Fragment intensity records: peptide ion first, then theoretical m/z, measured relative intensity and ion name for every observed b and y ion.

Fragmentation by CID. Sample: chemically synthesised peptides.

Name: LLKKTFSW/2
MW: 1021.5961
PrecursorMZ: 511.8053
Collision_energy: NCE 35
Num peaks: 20
205.10 30 y1
227.18 14 b2
242.19 2 b4++
292.13 18 y2
292.71 3 b5++
334.67 3 y5++
355.27 2 b3
366.24 2 b6++
398.72 37 y6++
409.76 8 b7++
439.20 3 y3
455.26 51 y7++
483.37 17 b4
540.25 2 y4
584.41 6 b5
668.34 33 y5
731.48 16 b6
796.44 100 y6
818.51 26 b7
909.52 7 y7

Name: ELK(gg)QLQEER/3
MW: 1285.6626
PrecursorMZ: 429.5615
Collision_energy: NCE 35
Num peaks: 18
175.12 10 y1
217.11 3 y3++
243.13 8 b2
281.14 29 y4++
304.16 27 y2
337.68 60 y5++
363.71 11 b5++
401.71 21 y6++
433.20 43 y3
485.27 5 b3
492.26 6 b7++
522.78 32 y7++
556.78 2 b8++
561.26 100 y4
579.32 8 y8++
613.33 1 b4
674.35 22 y5
726.41 1 b5

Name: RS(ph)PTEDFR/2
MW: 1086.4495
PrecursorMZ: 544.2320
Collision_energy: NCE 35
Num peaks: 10
175.12 3 y1
322.19 100 y2
324.11 15 b2
437.21 3 y3
522.21 6 b4
566.26 1 y4
651.25 3 b5
764.36 17 y6
766.28 53 b6
913.35 2 b7

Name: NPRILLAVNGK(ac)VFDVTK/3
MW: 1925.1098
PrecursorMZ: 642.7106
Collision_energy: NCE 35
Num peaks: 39
212.10 2 b2
241.15 2 b4++
248.16 15 y2
297.69 2 b5++
347.23 7 y3
354.70 8 y6++
368.20 1 b3
389.75 28 b7++
439.28 46 b8++
439.75 30 y7++
462.26 38 y4
468.26 17 y8++
481.29 5 b4
496.31 23 b9++
524.82 34 b10++
574.82 21 y10++
594.37 23 b5
609.32 100 y5
610.34 63 y11++
659.40 32 b12++
666.88 7 y12++
707.46 29 b6
708.39 64 y6
723.42 5 y13++
732.94 47 b13++
778.49 52 b7
790.45 21 b14++
839.99 54 b15++
858.01 11 y15++
877.56 43 b8
878.50 31 y7
890.51 49 b16++
906.54 8 y16++
935.52 35 y8
991.60 11 b9
1048.63 3 b10
1049.56 41 y9
1148.63 3 y10
1219.67 2 y11

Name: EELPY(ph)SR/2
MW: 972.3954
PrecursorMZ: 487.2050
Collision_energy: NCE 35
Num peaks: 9
259.09 4 b2
262.15 2 y2
301.62 100 y4++
358.16 21 y5++
372.18 6 b3
469.23 5 b4
505.18 3 y3
602.23 56 y4
715.32 6 y5

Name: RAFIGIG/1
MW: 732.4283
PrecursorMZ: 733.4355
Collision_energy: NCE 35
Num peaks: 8
228.15 8 b2
359.23 4 y4
375.21 14 b3
488.30 17 b4
506.30 4 y5
545.32 46 b5
577.33 3 y6
658.40 100 b6